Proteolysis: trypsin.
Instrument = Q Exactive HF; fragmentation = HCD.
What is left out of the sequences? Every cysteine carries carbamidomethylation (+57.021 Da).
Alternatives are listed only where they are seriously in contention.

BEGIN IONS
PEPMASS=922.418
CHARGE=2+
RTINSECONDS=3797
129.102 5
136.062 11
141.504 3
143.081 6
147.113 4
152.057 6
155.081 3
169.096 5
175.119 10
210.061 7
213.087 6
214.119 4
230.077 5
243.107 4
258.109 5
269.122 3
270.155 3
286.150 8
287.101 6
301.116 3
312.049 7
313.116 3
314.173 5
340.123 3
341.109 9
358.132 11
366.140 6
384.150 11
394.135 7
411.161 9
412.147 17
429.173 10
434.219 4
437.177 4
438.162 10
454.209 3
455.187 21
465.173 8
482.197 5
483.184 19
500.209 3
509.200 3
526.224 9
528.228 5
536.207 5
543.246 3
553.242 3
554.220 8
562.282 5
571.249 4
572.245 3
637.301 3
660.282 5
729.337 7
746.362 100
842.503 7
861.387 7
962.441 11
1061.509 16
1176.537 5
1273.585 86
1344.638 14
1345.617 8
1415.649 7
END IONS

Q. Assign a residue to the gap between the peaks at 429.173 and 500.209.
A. Gap 71.036: alanine (A), residue mass 71.037.

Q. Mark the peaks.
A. {"y1 +R": 175.119, "y3 +MQ": 434.219, "y4 +Q": 562.282, "y6 +PS": 746.362, "y7 +D": 861.387, "y8 +T": 962.441, "y9 +V": 1061.509, "y10 +D": 1176.537, "y11 +P": 1273.585, "y11++": 637.301, "y12 +A": 1344.638, "y13 +A": 1415.649, "b2 +AA": 143.081, "b5 +GND": 429.173, "b6 +A": 500.209, "b7 +A": 571.249, "y2-NH3": 286.150, "y6-NH3": 729.337, "b5-H2O": 411.161, "b5-NH3": 412.147, "b6-H2O": 482.197, "b6-NH3": 483.184, "b7-H2O": 553.242, "b7-NH3": 554.220, "AP internal": 169.096, "PD internal": 213.087, "ND internal": 230.077, "AGN internal": 243.107, "DAA internal": 258.109, "GND internal": 287.101, "NDA internal": 301.116, "PDVTD internal": 528.228}

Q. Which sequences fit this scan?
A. AAGNDAAPDVTDPSQMQR 0.99